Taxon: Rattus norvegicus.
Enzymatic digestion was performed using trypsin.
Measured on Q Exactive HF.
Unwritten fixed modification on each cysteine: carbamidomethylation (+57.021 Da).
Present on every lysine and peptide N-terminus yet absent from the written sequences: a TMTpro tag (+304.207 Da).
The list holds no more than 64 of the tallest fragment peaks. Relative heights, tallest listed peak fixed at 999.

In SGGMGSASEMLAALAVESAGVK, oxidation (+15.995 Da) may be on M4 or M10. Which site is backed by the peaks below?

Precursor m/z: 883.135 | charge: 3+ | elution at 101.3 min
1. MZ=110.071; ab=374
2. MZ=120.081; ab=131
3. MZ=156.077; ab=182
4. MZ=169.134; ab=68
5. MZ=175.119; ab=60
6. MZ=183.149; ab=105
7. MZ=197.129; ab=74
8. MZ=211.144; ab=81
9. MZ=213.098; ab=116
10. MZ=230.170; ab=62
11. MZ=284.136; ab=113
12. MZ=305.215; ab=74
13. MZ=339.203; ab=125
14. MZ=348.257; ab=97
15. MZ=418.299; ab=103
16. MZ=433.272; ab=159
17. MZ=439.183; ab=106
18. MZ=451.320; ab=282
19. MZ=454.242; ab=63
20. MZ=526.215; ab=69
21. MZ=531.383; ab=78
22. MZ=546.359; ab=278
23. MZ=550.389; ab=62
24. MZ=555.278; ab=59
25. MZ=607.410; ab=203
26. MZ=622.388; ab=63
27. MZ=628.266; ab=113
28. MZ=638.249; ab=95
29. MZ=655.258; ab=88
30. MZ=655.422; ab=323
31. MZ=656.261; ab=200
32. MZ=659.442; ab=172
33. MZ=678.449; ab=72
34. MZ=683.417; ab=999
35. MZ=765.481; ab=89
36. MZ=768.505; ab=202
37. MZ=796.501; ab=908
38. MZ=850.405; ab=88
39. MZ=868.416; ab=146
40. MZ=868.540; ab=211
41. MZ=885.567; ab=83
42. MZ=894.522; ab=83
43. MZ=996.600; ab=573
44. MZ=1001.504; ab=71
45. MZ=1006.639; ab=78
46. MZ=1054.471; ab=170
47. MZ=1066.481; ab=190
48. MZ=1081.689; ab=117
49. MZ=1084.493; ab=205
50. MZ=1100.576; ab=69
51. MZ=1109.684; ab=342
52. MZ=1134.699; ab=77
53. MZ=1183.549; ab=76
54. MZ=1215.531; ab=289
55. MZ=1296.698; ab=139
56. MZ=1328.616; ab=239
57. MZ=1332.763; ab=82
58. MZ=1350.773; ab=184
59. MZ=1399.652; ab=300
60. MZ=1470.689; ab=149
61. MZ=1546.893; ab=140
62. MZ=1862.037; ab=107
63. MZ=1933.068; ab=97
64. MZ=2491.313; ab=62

Position of the modification: M4. Written out: SGGM[Oxidation]GSASEMLAALAVESAGVK. The evidence from b7 at 868.416 and b9 at 1084.493 fits M4 and not M10.

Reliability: high
Interpreted peaks:
305.22,cleaved tag
451.32,y1
550.39,y2
607.41,y3
678.45,y4
765.48,y5
850.41,b7-H2O
868.42,b7
894.52,y6
1066.48,b9-H2O
1084.49,b9
1215.53,b10
1328.62,b11
1399.65,b12
1470.69,b13
1546.89,y13-NH3